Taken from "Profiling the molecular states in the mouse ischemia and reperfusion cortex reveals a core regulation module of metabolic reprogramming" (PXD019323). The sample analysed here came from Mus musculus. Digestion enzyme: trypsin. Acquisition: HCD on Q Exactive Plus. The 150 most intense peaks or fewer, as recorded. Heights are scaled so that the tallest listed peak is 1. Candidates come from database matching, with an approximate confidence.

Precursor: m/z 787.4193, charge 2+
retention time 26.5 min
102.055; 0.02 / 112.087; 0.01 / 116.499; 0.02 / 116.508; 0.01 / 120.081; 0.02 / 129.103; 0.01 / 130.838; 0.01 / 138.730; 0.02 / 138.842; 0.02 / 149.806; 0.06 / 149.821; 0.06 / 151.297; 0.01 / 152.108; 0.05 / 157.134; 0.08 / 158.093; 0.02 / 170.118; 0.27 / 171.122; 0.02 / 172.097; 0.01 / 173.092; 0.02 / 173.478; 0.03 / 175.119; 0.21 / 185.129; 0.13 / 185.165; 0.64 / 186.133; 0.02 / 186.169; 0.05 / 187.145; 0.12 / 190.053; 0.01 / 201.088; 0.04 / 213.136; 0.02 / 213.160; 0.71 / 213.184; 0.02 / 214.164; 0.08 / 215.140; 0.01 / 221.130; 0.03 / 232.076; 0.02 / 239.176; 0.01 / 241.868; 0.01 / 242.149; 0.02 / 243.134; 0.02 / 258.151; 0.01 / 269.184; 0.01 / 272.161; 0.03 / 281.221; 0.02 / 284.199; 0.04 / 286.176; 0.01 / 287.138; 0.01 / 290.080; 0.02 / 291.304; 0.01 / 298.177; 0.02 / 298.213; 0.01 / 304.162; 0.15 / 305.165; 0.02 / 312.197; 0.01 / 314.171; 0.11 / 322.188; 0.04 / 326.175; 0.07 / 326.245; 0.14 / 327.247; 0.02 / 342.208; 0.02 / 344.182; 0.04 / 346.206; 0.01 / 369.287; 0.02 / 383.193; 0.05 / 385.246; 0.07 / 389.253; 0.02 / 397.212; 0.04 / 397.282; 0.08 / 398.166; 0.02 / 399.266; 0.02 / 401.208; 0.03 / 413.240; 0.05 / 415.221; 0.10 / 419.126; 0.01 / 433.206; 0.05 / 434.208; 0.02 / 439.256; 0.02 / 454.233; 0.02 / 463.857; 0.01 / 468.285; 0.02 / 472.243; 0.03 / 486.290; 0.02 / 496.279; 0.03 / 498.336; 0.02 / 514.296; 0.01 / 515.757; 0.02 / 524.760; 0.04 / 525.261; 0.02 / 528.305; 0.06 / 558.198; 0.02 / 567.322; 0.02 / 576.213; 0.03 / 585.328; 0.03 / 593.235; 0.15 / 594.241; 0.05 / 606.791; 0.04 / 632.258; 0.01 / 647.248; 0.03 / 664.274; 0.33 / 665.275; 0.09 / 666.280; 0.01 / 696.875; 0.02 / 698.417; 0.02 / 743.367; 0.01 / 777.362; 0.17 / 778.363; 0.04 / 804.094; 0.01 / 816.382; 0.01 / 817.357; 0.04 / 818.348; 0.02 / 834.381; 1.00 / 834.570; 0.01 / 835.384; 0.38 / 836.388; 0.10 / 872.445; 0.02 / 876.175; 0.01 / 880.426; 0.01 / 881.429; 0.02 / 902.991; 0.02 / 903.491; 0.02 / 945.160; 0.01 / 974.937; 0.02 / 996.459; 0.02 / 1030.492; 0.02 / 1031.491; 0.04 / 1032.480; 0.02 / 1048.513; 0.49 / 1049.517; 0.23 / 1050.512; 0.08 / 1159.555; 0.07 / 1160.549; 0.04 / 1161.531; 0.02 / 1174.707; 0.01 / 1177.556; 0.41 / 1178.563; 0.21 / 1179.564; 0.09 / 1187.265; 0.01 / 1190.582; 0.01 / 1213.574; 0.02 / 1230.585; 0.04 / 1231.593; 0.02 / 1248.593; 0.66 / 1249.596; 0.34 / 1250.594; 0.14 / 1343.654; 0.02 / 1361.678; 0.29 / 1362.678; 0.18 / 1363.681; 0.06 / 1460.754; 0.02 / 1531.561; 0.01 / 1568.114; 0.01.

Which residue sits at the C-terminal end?
Arginine, i.e. R.

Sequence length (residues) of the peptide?
13 amino acid residues.

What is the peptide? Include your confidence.
LVIAEK(+86.04)GLAC(+57.02)EER
ID confidence: 0.90

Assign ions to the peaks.
834.381 = y(7); 213.160 = b(2); 1248.593 = y(10); 185.165 = a(2); 1048.513 = y(8); 1177.556 = y(9); 835.384 = y(7)+i; 1249.596 = y(10)+i; 664.274 = y(5); 1361.678 = y(11); 1049.517 = y(8)+i; 175.119 = y(1); 1178.563 = y(9)+i; 1362.678 = y(11)+i; 777.362 = y(6); 593.235 = y(4); 304.162 = y(2); 1250.594 = y(10)+2i; 326.245 = b(3); 185.129 = int. IA; 314.171 = int. IAE; 836.388 = y(7)+2i; 415.221 = int. AEK(+86.04); 665.275 = y(5)+i; 1179.564 = y(9)+2i; 214.164 = b(2)+i; 1050.512 = y(8)+2i; 157.134 = int. IA-CO; 397.282 = b(4); 326.175 = int. EK(+86.04)-H2O; 1159.555 = y(9)-H2O; 385.246 = int. K(+86.04)GL; 1363.681 = y(11)+2i; 528.305 = int. IAEK(+86.04); 413.240 = int. VIAE; 186.169 = a(2)+i; 383.193 = int. EK(+86.04)G-H2O; 433.206 = y(3); 594.241 = y(4)+i; 397.212 = int. AEK(+86.04)-H2O; 778.363 = y(6)+i; 1230.585 = y(10)-H2O; 284.199 = int. VIA; 201.088 = int. AE; 817.357 = y(7)-NH3; 344.182 = int. EK(+86.04); 1160.549 = y(9)-H2O+i; 524.760 = y(8)(2+); 1031.491 = y(8)-NH3; 647.248 = y(5)-NH3; 576.213 = y(4)-NH3; 272.161 = int. K(+86.04)G; 472.243 = int. AEK(+86.04)G; 401.208 = int. EK(+86.04)G; 327.247 = b(3)+i; 173.092 = int. AE-CO; 305.165 = y(2)+i; 369.287 = a(4); 1231.593 = y(10)-H2O+i; 515.757 = y(8)-H2O(2+); 1460.754 = y(12); 158.093 = y(1)-NH3; 290.080 = int. C(+57.02)E; 102.055 = imm. E; 525.261 = y(8)(2+)+i; 242.149 = int. GLA; 434.208 = y(3)+i; 232.076 = int. AC(+57.02); 186.133 = int. IA+i; 666.280 = y(5)+2i; 419.126 = int. C(+57.02)EE; 287.138 = y(2)-NH3; 112.087 = imm. R-NH3

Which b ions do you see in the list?
b2, b3 and b4.

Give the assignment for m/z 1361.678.
At m/z 1361.678 the ion is y(11), which denotes the last 11 residues (IAEKGLACEER), charge 1+.